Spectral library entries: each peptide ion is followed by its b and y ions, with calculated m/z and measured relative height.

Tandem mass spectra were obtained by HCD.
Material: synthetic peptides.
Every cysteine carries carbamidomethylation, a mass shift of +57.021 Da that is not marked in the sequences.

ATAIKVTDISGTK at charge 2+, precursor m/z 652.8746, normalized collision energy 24
147.113/9 (y(1)+)
244.129/6 (b(3)+)
357.213/35 (b(4)+)
392.214/8 (y(4)+)
474.772/9 (y(9)++)
505.298/42 (y(5)+)
531.314/20 (y(10)++)
566.832/31 (y(11)++)
584.377/29 (b(6)+)
617.356/10 (y(12)++)
620.325/8 (y(6)+)
721.373/43 (y(7)+)
800.451/35 (b(8)+)
820.441/100 (y(8)+)
948.536/88 (y(9)+)
1061.620/11 (y(10)+)

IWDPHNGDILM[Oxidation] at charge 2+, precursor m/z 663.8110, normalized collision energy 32
166.053/100 (y(1)+)
279.137/32 (y(2)+)
300.171/10 (b(2)+)
392.221/1 (y(3)+)
415.198/7 (b(3)+)
468.204/3 (b(8)++)
649.309/3 (b(5)+)
678.313/2 (y(6)+)
763.352/4 (b(6)+)
815.372/9 (y(7)+)
820.374/1 (b(7)+)
912.424/26 (y(8)+)
935.401/24 (b(8)+)
1027.451/7 (y(9)+)
1048.485/20 (b(9)+)
1161.569/7 (b(10)+)
1213.531/2 (y(10)+)

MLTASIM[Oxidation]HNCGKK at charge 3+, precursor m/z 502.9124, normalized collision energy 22
147.113/3 (y(1)+)
245.132/19 (b(2)+)
346.180/3 (b(3)+)
502.244/3 (y(8)++)
545.760/4 (y(9)++)
581.279/10 (y(10)++)
631.803/100 (y(11)++)
688.345/24 (y(12)++)

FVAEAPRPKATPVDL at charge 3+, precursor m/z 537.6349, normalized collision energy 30
132.102/8 (y(1)+)
247.144/19 (b(2)+)
318.181/3 (b(3)+)
346.197/1 (y(3)+)
443.250/12 (y(4)+)
447.224/1 (b(4)+)
518.261/1 (b(5)+)
544.298/2 (y(5)+)
547.322/3 (y(10)++)
582.840/10 (y(11)++)
584.827/1 (b(11)++)
615.335/1 (y(6)+)
633.354/1 (b(12)++)
647.362/6 (y(12)++)
682.880/100 (y(13)++)
682.888/100 (b(13)++)
732.414/18 (y(14)++)
740.401/5 (b(14)++)
771.415/1 (b(7)+)
840.483/1 (y(8)+)
996.562/1 (b(9)+)
996.584/1 (y(9)+)
1093.636/1 (y(10)+)
1164.674/1 (y(11)+)
1168.647/1 (b(11)+)

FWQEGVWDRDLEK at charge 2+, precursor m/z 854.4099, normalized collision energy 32
147.113/37 (y(1)+)
276.155/14 (y(2)+)
334.155/87 (b(2)+)
389.239/12 (y(3)+)
462.214/22 (b(3)+)
559.285/9 (y(9)++)
591.256/10 (b(4)+)
660.367/34 (y(5)+)
687.836/33 (y(11)++)
775.394/18 (y(6)+)
780.876/32 (y(12)++)
961.474/63 (y(7)+)
1060.542/16 (y(8)+)
1117.564/100 (y(9)+)
1246.606/90 (y(10)+)
1319.580/28 (b(10)+)
1374.665/66 (y(11)+)
1561.707/13 (b(12)+)

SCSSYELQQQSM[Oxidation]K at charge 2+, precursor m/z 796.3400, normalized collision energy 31
147.113/10 (y(1)+)
248.070/100 (b(2)+)
294.148/16 (y(2)+)
335.102/24 (b(3)+)
381.180/57 (y(3)+)
422.134/6 (b(4)+)
509.239/33 (y(4)+)
585.197/4 (b(5)+)
637.297/43 (y(5)+)
714.240/8 (b(6)+)
765.356/45 (y(6)+)
827.324/4 (b(7)+)
878.440/55 (y(7)+)
955.383/2 (b(8)+)
1007.483/56 (y(8)+)
1083.441/2 (b(9)+)
1170.546/31 (y(9)+)
1257.578/26 (y(10)+)
1344.610/45 (y(11)+)

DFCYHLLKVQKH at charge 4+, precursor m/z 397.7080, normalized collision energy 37
156.077/100 (y(1)+)
256.153/2 (y(4)++)
284.172/6 (y(2)+)
320.200/1 (y(5)++)
334.878/8 (y(8)+++)
376.742/3 (y(6)++)
389.233/2 (y(9)+++)
412.230/4 (y(3)+)
433.285/3 (y(7)++)
442.576/1 (y(10)+++)
501.814/4 (y(8)++)
511.299/6 (y(4)+)
639.394/5 (y(5)+)
752.478/3 (y(6)+)
865.562/2 (y(7)+)